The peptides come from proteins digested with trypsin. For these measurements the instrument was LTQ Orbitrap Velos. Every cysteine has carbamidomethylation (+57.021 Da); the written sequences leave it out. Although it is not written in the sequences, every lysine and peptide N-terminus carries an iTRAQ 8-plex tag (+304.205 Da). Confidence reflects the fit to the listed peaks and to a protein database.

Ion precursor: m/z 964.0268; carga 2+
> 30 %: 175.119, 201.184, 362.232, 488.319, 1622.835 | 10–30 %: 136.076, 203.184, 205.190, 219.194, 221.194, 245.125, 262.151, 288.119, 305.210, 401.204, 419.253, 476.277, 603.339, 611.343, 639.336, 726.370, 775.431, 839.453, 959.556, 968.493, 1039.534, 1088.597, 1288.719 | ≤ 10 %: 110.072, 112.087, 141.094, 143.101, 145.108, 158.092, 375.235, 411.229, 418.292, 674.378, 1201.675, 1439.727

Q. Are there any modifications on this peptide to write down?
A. Negative.

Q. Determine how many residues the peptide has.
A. 16 residues long.

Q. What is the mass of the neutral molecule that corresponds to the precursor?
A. Multiplying (m/z − 1.00728) by 2 gives a neutral mass of 1926.039 Da.

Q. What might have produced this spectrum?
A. GGGYSLEALTADLLSR - 99%

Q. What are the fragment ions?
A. imm R-NH3 (112.087), imm Y (136.076), y1-NH3 (158.092), y1 (175.119), y2-NH3 (245.125), y2 (262.151), int(TAD) (288.119), cleaved tag (305.210), b1 (362.232), y3 (375.235), int(SLEA) (401.204), b2 (419.253), b3 (476.277), y4 (488.319), y5 (603.339), a4 (611.343), b4 (639.336), y6 (674.378), b5 (726.370), y7 (775.431), b6 (839.453), y9 (959.556), b7 (968.493), b8 (1039.534), y10 (1088.597), y11 (1201.675), y12 (1288.719), b12 (1439.727)

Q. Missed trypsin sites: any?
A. Missed sites: 0.